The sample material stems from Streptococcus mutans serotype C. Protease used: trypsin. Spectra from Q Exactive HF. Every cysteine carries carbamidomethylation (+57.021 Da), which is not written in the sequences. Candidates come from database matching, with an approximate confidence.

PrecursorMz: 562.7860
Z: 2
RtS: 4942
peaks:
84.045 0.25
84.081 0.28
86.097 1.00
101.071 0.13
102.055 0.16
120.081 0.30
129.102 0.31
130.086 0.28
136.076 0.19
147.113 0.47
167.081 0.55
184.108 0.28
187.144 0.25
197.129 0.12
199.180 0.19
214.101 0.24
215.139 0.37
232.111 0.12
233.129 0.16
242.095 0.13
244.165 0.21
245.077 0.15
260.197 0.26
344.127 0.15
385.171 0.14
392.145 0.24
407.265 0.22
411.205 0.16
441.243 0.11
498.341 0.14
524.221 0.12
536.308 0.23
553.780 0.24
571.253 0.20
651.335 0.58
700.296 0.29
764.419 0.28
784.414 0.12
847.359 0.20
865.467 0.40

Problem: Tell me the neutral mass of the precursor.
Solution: First m/z − 1.00728, then × 2: 1123.557 Da.

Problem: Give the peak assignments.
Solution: 147.113 y_1 +K | 260.197 y_2 +L | 407.265 y_3 +F | 536.308 y_4 +E | 651.335 y_5 +D | 764.419 y_6 +L | 865.467 y_7 +T | 129.102 y_1-H2O | 130.086 y_1-NH3 | 242.095 b_2-H2O | 344.127 b_3-NH3 | 571.253 b_5-H2O | 700.296 b_6-H2O | 847.359 b_7-H2O | 101.071 a_1 | 232.111 a_2 | 553.780 precursor-H2O(2+) | 187.144 int(TL-CO) | 197.129 int(TL-H2O) | 215.139 int(TL) | 245.077 int(DE) | 392.145 int(DEF) | 84.045 E-H2O immonium | 84.081 K-NH3 immonium | 86.097 L/I immonium | 102.055 E immonium | 120.081 F immonium

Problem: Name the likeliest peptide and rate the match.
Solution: {"QMTLDEFLK": 0.99}